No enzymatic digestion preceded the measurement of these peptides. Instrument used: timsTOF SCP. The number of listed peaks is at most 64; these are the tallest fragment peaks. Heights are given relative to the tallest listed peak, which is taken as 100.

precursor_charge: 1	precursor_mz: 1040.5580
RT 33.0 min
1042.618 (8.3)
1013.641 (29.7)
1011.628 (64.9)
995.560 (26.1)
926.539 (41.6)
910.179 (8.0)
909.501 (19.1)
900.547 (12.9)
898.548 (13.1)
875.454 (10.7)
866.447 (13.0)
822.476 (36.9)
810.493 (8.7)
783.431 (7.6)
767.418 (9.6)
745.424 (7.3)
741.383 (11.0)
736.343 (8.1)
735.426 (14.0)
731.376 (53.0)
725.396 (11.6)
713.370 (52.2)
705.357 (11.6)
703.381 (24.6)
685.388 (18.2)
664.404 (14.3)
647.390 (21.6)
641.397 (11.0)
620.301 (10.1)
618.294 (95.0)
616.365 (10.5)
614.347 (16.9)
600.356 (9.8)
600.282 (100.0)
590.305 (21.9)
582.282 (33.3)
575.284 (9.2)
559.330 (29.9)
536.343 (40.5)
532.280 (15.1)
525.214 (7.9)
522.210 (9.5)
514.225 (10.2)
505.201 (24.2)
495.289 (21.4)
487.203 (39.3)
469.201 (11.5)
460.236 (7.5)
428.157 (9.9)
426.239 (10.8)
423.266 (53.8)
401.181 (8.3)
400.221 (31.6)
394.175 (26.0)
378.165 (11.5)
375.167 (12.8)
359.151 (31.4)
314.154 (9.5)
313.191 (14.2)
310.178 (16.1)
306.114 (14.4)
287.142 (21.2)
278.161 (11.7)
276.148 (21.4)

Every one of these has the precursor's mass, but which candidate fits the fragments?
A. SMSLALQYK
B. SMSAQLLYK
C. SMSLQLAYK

Which one? B, SMSAQLLYK. b and y ions matched in the spectrum: 5 for A, 10 for B and 5 for C.

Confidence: firm, 99%
Peak assignments:
310.178 y2
423.266 y3
536.343 y4
664.404 y5
735.426 y6
822.476 y7
306.114 b3
505.201 b5
618.294 b6
731.376 b7
647.390 y5-NH3
487.203 b5-H2O
600.282 b6-H2O
713.370 b7-H2O
590.305 a6
703.381 a7
313.191 int AQL
400.221 int SAQL